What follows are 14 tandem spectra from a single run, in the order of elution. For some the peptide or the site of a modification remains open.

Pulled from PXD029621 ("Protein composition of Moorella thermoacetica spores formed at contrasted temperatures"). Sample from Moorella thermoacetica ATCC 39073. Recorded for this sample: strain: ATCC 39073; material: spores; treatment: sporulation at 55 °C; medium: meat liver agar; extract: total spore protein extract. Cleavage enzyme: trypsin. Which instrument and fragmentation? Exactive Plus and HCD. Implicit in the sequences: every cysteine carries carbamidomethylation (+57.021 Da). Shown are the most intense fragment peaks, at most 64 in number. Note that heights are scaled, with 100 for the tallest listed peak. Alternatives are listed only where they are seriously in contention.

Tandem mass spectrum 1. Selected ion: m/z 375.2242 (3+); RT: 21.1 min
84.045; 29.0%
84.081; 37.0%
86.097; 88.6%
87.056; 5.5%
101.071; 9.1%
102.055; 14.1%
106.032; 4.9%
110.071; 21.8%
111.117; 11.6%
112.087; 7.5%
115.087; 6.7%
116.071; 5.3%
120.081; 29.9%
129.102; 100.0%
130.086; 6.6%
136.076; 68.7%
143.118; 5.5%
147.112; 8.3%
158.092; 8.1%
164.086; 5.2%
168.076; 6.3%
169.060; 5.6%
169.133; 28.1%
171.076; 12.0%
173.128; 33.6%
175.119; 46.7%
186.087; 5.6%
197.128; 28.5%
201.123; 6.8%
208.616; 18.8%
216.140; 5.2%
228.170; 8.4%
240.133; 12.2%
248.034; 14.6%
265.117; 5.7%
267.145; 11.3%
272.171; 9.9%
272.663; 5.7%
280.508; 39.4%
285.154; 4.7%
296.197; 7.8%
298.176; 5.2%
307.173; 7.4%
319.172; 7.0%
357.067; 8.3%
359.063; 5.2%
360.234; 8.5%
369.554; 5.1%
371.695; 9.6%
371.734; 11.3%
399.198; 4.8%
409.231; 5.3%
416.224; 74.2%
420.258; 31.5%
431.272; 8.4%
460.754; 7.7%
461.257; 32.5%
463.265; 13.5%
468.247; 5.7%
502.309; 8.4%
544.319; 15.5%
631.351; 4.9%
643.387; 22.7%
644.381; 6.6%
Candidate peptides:
* QGVPVVKPGSR (confident, 99%)
Annotated peaks: 416.224 y4, 175.119 y1, 280.508 y8^3, 84.081 K-17 immonium, 420.258 y8^2, 84.045 Q-17 immonium, 643.387 y6, 208.616 y4^2, 544.319 y5, 463.265 b5-18, 267.145 b3-18, 371.734 y7^2, 101.071 a1, 158.092 a2, 296.197 int(VPV), 112.087 R-17 immonium, 319.172 y3, 168.076 b2-18, 272.663 y5^2, 169.060 b2-17, 186.087 b2, 399.198 y4-17, 285.154 b3

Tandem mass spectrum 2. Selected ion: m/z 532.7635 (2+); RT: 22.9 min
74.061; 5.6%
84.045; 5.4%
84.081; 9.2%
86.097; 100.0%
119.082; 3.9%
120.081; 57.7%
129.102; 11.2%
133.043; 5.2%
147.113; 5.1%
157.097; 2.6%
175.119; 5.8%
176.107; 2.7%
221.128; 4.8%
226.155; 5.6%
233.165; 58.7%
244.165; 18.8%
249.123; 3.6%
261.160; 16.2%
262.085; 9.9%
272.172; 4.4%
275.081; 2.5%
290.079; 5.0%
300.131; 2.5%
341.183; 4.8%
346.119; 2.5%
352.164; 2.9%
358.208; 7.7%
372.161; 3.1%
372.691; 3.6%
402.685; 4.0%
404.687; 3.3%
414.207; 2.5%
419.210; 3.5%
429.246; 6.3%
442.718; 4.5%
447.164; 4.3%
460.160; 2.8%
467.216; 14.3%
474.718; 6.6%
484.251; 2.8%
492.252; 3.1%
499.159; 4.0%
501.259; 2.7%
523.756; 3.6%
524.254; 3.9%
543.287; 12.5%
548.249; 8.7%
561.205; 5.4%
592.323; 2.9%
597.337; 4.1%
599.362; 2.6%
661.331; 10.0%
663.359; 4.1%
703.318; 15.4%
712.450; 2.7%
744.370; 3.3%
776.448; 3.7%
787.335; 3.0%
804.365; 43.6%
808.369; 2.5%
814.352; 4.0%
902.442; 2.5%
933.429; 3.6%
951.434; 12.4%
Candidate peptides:
* IFTCNANPK (confident, 99%)
Annotated peaks: 86.097 L/I immonium, 233.165 a2, 120.081 F immonium, 804.365 y7, 244.165 y2, 261.160 b2, 703.318 y6, 467.216 y8-18^2, 543.287 y5, 951.434 y8, 129.102 y1-18, 262.085 int(TC), 84.081 K-17 immonium, 358.208 y3, 429.246 y4, 74.061 T immonium, 226.155 y2-18, 133.043 C(cam) immonium, 147.113 y1, 341.183 y3-17, 221.128 int(FT-28), 447.164 int(TCNA), 402.685 y7^2, 524.254 p-17^2, 249.123 int(FT), 523.756 p-18^2, 933.429 y8-18, 787.335 y7-17, 352.164 y6^2, 460.160 int(CNAN), 300.131 int(NAN), 275.081 int(CN), 346.119 int(CNA)

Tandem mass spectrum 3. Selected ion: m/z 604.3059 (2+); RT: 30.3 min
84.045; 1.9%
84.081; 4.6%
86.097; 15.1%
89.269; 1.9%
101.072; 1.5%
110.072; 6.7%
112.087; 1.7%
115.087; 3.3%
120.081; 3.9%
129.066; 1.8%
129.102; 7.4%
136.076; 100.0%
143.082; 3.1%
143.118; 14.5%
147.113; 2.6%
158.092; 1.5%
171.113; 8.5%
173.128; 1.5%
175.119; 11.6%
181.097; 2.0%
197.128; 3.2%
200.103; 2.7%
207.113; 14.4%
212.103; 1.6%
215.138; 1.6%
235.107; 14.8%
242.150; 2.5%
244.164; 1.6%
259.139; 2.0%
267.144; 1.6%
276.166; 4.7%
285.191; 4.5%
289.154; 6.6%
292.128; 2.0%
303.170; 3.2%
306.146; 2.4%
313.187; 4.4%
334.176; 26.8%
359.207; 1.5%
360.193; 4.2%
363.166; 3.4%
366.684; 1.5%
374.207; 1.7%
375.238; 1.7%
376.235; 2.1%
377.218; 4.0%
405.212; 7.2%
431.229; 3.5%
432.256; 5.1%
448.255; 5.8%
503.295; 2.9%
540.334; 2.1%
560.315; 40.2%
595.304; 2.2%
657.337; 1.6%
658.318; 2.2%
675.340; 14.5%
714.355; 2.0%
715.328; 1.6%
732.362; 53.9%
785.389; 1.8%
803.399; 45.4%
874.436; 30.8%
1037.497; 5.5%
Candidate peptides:
* GLYAAGDGAGVTR (confident, 99%)
Annotated peaks: 136.076 Y immonium, 732.362 y8, 803.399 y9, 560.315 y6, 874.436 y10, 334.176 b3, 86.097 L/I immonium, 235.107 int(YA), 143.118 a2, 675.340 y7, 207.113 int(YA-28), 175.119 y1, 171.113 b2, 405.212 b4, 1037.497 y11, 432.256 y4, 276.166 y2, 377.218 a4, 363.166 int(YAAG), 115.087 int(AA-28), 143.082 int(AA), 503.295 y5, 200.103 int(AAG), 306.146 int(YAA), 658.318 y7-17, 595.304 p-18^2, 714.355 y8-18, 259.139 y2-17, 785.389 y9-18, 129.066 int(AG), 112.087 R-17 immonium, 375.238 y3, 657.337 y7-18, 158.092 y1-17, 366.684 y8^2, 101.072 int(AG-28)

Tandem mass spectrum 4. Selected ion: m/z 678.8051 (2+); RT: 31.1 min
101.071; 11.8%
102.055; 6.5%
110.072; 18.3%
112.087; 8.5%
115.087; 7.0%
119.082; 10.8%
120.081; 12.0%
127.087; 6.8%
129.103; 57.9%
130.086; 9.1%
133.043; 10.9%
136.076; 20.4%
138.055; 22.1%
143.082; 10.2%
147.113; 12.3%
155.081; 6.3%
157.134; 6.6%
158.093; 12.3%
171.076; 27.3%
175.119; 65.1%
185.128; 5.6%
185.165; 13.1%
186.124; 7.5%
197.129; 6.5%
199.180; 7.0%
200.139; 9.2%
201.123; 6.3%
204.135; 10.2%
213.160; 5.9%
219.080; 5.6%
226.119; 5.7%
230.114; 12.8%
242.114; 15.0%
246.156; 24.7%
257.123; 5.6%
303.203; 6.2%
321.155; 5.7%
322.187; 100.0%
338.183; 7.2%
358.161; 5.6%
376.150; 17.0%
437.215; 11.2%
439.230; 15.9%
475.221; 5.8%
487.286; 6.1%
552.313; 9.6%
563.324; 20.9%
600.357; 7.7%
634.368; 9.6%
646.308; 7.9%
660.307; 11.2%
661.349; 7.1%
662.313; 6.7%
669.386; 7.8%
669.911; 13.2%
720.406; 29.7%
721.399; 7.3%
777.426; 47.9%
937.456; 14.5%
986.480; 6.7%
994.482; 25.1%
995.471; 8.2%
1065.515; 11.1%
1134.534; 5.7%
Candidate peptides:
* KGDMYVEMGGNR (possible, 60%)
Annotated peaks: 175.119 y1, 136.076 Y immonium, 158.093 y1-17, 112.087 R-17 immonium, 186.124 b2, 102.055 E immonium

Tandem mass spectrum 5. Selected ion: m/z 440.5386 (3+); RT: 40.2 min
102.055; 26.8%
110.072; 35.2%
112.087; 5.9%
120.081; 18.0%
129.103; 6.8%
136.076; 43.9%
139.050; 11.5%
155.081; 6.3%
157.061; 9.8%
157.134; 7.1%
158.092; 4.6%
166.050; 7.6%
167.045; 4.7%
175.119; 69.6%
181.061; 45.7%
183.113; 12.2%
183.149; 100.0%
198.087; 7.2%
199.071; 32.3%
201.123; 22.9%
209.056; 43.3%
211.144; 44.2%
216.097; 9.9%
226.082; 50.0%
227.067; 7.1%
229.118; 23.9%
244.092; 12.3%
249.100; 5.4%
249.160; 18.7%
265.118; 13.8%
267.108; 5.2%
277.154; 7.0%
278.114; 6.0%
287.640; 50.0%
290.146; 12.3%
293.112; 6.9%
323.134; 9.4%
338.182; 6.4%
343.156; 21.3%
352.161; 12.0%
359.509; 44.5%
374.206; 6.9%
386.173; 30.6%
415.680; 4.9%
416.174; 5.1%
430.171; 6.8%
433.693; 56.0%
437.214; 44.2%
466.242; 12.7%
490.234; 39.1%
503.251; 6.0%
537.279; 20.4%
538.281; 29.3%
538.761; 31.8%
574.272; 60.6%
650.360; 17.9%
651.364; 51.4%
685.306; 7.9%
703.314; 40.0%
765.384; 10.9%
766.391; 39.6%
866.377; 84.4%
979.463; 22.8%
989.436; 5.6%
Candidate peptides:
* ENPLYEHFDR (confident, 99%)
Annotated peaks: 183.149 int(PL-28), 866.377 y6, 175.119 y1, 574.272 y4, 433.693 y6^2, 287.640 y4^2, 226.082 b2-18, 359.509 y8^3, 211.144 int(PL), 437.214 y3, 136.076 Y immonium, 703.314 y5, 490.234 y7^2, 110.072 H immonium, 538.761 y8^2, 102.055 a1, 979.463 y7, 343.156 y5-18^2, 249.160 int(LY-28), 120.081 F immonium, 265.118 int(YE-28), 244.092 b2, 290.146 y2, 352.161 y5^2, 216.097 a2, 323.134 b3-18, 685.306 y5-18, 227.067 b2-17, 277.154 int(LY), 374.206 int(PLY), 293.112 int(YE), 430.171 int(YEH), 503.251 int(PLYE), 112.087 R-17 immonium, 249.100 int(EH-18), 267.108 int(EH), 158.092 y1-17

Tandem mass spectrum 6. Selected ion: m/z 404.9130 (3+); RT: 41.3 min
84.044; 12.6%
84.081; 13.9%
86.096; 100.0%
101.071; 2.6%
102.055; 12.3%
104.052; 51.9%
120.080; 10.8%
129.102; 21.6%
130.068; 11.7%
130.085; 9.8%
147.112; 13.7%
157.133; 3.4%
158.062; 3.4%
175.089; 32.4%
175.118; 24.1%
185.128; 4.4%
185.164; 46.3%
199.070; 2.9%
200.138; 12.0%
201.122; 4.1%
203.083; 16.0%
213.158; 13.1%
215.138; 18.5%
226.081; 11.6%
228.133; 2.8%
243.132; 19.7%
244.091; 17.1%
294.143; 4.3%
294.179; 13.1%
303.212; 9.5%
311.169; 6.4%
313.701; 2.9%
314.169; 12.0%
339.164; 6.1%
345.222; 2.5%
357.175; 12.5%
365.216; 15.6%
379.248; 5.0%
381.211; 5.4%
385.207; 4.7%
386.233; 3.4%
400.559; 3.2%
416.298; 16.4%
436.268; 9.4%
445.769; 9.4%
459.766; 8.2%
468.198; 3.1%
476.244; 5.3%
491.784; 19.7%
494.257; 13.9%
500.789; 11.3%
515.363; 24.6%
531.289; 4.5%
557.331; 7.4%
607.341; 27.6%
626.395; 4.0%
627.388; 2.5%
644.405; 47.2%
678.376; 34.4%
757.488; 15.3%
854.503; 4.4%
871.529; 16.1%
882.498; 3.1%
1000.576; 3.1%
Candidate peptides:
* VLENIEVLKR (probable, 90%)
Annotated peaks: 86.096 L/I immonium, 644.405 y5, 185.164 a2, 515.363 y4, 175.118 y1, 243.132 int(LE), 491.784 y8-18^2, 215.138 int(LE-28), 244.091 int(EN), 416.298 y3, 871.529 y7, 757.488 y6, 84.081 K-17 immonium, 213.158 b2, 84.044 E-18 immonium, 357.175 int(LEN), 102.055 E immonium, 200.138 y3-17^2, 226.081 int(EN-18), 500.789 y8^2, 303.212 y2, 436.268 y7^2, 557.331 y9^2, 339.164 int(LEN-18), 379.248 y6^2, 854.503 y7-17, 626.395 y5-18, 1000.576 y8, 313.701 y5-18^2, 228.133 int(NI)

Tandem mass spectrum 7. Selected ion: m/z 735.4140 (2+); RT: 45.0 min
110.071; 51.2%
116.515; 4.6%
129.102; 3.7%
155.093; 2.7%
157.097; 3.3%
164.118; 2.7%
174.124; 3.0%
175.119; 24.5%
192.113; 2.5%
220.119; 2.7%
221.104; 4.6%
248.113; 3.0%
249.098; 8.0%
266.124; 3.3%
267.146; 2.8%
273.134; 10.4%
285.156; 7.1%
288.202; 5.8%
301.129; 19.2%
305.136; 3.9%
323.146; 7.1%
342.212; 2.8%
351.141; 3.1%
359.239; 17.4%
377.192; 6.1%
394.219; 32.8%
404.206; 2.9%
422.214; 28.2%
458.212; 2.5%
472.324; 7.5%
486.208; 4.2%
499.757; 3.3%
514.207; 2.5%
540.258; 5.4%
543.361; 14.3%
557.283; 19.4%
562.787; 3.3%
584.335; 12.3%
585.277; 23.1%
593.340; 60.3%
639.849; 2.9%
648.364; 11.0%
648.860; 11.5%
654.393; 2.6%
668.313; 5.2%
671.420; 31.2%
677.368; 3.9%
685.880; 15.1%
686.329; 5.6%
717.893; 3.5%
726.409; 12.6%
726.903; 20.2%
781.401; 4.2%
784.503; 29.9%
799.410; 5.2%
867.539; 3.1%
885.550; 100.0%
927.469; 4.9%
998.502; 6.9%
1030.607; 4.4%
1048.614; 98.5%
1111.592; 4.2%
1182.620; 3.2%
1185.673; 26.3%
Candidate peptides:
* VGQHYTIQAIAIR (confident, 99%)
Annotated peaks: 885.550 y8, 1048.614 y9, 593.340 y10^2, 110.071 H immonium, 394.219 a4, 671.420 y6, 784.503 y7, 422.214 b4, 1185.673 y10, 175.119 y1, 585.277 b5, 726.903 p-17^2, 557.283 a5, 301.129 int(HY), 359.239 y3, 685.880 y12^2, 543.361 y5, 726.409 p-18^2, 584.335 y10-18^2, 648.860 y11-17^2, 648.364 b12^2, 273.134 int(HY-28), 472.324 y4, 323.146 int(GQH), 285.156 b3, 998.502 b9, 288.202 y2, 686.329 b6, 668.313 b6-18, 799.410 b7, 927.469 b8, 1030.607 y9-18, 781.401 b7-18, 486.208 int(GQHY), 1111.592 b10, 677.368 y12-17^2, 129.102 a2, 266.124 int(QH), 499.757 b9^2, 157.097 b2, 1182.620 b11, 867.539 y8-18, 404.206 b4-18, 639.849 b12-17^2, 267.146 b3-18, 342.212 y3-17, 654.393 y6-17

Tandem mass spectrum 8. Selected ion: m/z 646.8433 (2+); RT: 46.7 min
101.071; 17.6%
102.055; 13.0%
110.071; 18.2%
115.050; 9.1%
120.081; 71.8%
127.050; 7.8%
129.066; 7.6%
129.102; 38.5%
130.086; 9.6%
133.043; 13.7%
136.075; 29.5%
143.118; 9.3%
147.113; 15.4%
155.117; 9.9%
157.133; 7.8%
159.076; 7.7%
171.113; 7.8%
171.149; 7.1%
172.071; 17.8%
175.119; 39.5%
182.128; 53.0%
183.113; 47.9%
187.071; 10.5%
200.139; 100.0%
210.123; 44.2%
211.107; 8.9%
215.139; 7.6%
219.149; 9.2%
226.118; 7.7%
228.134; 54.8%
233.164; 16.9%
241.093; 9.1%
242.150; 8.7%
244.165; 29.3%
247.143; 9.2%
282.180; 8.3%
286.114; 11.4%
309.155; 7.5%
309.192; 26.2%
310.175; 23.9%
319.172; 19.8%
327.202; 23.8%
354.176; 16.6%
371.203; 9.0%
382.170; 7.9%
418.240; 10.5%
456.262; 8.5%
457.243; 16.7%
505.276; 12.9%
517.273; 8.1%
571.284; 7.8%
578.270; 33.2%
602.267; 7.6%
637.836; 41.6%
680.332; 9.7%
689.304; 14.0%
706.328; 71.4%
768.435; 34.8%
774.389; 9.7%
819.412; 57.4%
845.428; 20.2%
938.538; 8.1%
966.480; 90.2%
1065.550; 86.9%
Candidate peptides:
* QVVFIQCVGSR (confident, 99%)
Annotated peaks: 200.139 a2, 966.480 y8, 1065.550 y9, 120.081 F immonium, 706.328 y6, 819.412 y7, 228.134 b2, 210.123 b2-18, 637.836 p-18^2, 175.119 y1, 578.270 y5, 309.192 b3-18, 310.175 b3-17, 327.202 b3, 319.172 y3, 101.071 a1, 457.243 b4-17, 689.304 y6-17, 133.043 C(cam) immonium, 418.240 y4, 247.143 int(VF), 219.149 int(VF-28), 211.107 b2-17, 242.150 int(IQ), 456.262 b4-18

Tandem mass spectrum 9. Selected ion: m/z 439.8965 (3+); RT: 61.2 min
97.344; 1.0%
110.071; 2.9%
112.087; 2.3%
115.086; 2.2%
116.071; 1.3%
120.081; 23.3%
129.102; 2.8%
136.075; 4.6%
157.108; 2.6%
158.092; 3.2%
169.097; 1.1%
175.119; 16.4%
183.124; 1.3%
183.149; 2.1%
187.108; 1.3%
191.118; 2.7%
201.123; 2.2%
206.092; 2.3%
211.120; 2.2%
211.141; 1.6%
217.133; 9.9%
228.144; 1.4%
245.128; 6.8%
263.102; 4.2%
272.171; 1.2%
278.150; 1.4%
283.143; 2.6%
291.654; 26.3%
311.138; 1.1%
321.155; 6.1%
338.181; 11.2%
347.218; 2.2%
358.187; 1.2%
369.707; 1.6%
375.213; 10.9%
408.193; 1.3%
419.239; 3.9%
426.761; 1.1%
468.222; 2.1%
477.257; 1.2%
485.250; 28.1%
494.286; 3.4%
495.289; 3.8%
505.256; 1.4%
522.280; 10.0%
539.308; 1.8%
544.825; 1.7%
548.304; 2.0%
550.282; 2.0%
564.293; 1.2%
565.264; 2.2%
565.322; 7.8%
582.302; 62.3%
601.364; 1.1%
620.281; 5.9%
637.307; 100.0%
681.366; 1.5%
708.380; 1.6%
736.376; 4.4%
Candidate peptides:
* RAFFDVPFYR (confident, 99%)
Annotated peaks: 637.307 b5, 582.302 y4, 485.250 y3, 291.654 y4^2, 120.081 F immonium, 175.119 y1, 338.181 y2, 375.213 b3, 522.280 b4, 217.133 int(PF-28), 245.128 int(PF), 321.155 y2-17, 620.281 b5-17, 136.075 Y immonium, 736.376 b6, 263.102 int(FD), 494.286 a4, 158.092 y1-17, 157.108 y1-18, 283.143 y4-17^2, 112.087 R-17 immonium, 347.218 a3, 211.120 b2-17, 468.222 y3-17, 708.380 a6, 681.366 y5, 228.144 b2, 505.256 b4-17, 408.193 int(PFY), 564.293 y4-18, 358.187 b3-17, 311.138 int(FY)

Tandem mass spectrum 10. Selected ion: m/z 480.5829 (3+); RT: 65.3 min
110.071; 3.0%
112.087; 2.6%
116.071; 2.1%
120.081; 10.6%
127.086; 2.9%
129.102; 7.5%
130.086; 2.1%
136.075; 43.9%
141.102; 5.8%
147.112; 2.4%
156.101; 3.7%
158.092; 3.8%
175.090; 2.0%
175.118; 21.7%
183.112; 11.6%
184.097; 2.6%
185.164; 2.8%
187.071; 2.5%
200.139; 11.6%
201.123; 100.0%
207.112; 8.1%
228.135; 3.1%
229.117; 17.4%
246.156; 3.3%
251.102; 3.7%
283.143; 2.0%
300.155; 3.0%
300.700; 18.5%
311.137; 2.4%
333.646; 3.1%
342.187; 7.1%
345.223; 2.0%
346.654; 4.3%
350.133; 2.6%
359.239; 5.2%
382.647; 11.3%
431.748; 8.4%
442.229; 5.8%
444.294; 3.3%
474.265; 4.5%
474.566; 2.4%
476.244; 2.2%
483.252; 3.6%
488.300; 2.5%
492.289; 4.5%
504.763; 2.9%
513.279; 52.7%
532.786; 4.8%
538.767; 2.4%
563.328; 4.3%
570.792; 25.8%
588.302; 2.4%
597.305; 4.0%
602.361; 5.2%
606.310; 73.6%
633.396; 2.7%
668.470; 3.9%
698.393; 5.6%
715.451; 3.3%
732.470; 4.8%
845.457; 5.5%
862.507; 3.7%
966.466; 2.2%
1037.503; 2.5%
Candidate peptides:
* DLADYFDRVVAR (confident, 99%)
Annotated peaks: 201.123 a2, 606.310 y10^2, 513.279 y8^2, 136.075 Y immonium, 570.792 y9^2, 175.118 y1, 300.700 y5^2, 229.117 b2, 120.081 F immonium, 431.748 y7^2, 698.393 y6-17, 845.457 y7-17, 597.305 y10-18^2, 158.092 y1-17, 246.156 y2, 444.294 y4, 300.155 b3, 504.763 y8-17^2, 350.133 int(ADY), 112.087 R-17 immonium, 187.071 int(AD), 311.137 int(YF), 345.223 y3, 283.143 int(YF-28)

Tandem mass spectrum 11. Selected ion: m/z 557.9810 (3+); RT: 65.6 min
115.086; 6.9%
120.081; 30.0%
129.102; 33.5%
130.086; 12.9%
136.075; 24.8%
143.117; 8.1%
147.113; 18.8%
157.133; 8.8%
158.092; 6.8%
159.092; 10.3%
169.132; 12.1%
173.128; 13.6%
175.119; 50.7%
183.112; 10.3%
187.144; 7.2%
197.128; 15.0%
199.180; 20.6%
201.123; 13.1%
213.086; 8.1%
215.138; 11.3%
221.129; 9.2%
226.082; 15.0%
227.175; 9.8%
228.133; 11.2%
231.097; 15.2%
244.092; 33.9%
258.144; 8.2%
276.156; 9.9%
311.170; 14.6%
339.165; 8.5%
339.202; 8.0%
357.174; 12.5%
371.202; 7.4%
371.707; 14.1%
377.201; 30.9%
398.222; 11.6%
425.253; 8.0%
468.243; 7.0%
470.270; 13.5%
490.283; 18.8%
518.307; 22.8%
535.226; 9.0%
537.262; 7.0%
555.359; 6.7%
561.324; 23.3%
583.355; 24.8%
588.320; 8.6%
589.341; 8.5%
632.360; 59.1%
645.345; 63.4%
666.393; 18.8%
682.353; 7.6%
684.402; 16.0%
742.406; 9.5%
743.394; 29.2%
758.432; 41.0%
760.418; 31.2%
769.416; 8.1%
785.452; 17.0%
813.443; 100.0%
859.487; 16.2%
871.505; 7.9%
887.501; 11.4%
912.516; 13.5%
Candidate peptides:
* VRDVLTEVQAALTEK (confident, 99%)
Annotated peaks: 813.443 b7, 632.360 y6, 129.102 y1-18, 760.418 y7, 377.201 y3, 120.081 b2-17^2, 743.394 y7-17, 583.355 b5, 561.324 y5, 147.113 y1, 490.283 y4, 666.393 b6-18, 785.452 a7, 859.487 y8, 684.402 b6, 231.097 int(TE), 197.128 int(LT-18), 371.707 y7-18^2, 470.270 b4, 912.516 b8, 130.086 y1-17, 357.174 int(EVQ), 398.222 b7-18^2, 215.138 int(LT), 228.133 int(VQ), 276.156 y2, 742.406 y7-18, 339.165 int(EVQ-18), 258.144 y2-18, 213.086 int(TE-18), 371.202 b3, 187.144 int(LT-28), 555.359 a5

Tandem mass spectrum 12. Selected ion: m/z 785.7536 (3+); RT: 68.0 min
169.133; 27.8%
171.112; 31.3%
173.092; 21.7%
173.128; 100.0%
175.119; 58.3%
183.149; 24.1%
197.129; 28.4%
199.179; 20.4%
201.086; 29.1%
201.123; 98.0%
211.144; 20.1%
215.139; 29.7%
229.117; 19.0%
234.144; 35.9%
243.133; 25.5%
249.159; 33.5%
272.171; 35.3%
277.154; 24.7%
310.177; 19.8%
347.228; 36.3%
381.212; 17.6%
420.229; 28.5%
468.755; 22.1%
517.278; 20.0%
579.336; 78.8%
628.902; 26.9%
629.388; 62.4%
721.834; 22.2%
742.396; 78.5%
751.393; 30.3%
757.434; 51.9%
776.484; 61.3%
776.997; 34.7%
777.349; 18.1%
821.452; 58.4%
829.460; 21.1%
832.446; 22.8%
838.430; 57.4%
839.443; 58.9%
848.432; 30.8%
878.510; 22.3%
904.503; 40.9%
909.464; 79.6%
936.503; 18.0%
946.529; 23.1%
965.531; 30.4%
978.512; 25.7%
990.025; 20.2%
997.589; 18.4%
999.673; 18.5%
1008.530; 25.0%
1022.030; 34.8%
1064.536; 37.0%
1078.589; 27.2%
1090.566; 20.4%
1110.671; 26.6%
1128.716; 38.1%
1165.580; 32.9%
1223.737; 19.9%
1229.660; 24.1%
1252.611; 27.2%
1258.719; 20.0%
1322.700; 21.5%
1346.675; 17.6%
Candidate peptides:
* LPTTSIEPPPPM[+15.9949]ISGIDVAYLK (probable, 85%)
Annotated peaks: 742.396 b7, 839.443 b8, 1064.536 y20-17^2, 965.531 y9, 183.149 a2, 1322.700 y12, 211.144 b2, 936.503 b9

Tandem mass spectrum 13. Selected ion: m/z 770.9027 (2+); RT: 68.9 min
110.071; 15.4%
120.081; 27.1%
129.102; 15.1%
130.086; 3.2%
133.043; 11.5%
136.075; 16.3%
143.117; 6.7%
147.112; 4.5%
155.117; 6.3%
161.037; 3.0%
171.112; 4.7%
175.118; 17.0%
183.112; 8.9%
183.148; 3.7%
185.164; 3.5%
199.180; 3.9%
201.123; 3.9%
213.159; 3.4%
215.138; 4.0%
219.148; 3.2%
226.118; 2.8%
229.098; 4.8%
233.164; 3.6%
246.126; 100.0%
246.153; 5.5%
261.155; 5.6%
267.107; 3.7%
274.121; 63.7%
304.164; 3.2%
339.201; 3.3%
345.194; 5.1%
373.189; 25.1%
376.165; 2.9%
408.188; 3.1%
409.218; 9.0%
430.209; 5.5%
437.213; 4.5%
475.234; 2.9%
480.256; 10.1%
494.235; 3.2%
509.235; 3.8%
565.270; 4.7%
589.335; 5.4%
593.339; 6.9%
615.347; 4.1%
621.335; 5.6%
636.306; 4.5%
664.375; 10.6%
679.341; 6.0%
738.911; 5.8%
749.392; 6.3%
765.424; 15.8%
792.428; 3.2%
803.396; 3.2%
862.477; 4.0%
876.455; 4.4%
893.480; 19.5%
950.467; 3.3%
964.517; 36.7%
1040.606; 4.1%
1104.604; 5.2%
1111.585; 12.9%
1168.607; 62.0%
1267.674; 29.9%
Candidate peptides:
* CLVGFAQTALAYAR (confident, 99%)
Annotated peaks: 246.126 a2, 274.121 b2, 1168.607 y11, 964.517 y9, 1267.674 y12, 120.081 F immonium, 373.189 b3, 893.480 y8, 175.118 y1, 136.075 Y immonium, 765.424 y7, 1111.585 y10, 133.043 a1, 664.375 y6, 480.256 y4, 409.218 y3, 593.339 y5, 246.153 y2, 430.209 b4, 345.194 a3, 876.455 y8-17, 185.164 int(LV-28), 213.159 int(LV), 304.164 int(VGF)

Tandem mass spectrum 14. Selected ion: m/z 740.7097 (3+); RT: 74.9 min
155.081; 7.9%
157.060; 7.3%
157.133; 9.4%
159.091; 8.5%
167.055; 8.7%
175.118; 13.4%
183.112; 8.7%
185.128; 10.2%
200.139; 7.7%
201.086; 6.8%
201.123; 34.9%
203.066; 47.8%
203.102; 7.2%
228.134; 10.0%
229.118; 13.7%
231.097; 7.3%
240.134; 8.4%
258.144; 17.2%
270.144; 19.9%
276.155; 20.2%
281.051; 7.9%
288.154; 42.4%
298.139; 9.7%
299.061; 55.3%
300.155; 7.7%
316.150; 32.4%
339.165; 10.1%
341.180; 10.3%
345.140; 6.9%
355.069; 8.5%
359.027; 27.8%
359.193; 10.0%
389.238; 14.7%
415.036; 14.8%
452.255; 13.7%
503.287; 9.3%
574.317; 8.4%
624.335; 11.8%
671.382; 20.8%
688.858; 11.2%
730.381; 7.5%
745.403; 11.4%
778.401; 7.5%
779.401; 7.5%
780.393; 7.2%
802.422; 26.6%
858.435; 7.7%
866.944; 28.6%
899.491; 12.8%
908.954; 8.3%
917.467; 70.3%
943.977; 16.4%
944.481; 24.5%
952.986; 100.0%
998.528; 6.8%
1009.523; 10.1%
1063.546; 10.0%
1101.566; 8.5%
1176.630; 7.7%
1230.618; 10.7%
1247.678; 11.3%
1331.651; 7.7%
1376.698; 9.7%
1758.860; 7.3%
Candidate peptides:
* SDLATENLEALREGFANLEK (confident, 99%)
Annotated peaks: 952.986 y17^2, 917.467 y16^2, 203.066 b2, 288.154 a3, 201.123 int(DL-28), 316.150 b3, 866.944 y15^2, 802.422 y14^2, 944.481 y17-17^2, 276.155 y2, 258.144 y2-18, 943.977 y17-18^2, 389.238 y3, 229.118 int(DL), 624.335 y11^2, 745.403 y13^2, 1247.678 y11, 688.858 y12^2, 185.128 int(LA), 1009.523 y18^2, 228.134 int(NL), 1063.546 y9, 1376.698 y12, 298.139 b3-18, 157.133 int(LA-28), 503.287 y4, 574.317 y5, 908.954 y16-17^2, 200.139 int(NL-28), 300.155 int(DLA), 858.435 y15-17^2, 1176.630 y10, 779.401 y7+i, 778.401 y7, 231.097 int(TE), 203.102 int(TE-28), 345.140 int(TEN), 201.086 int(EA)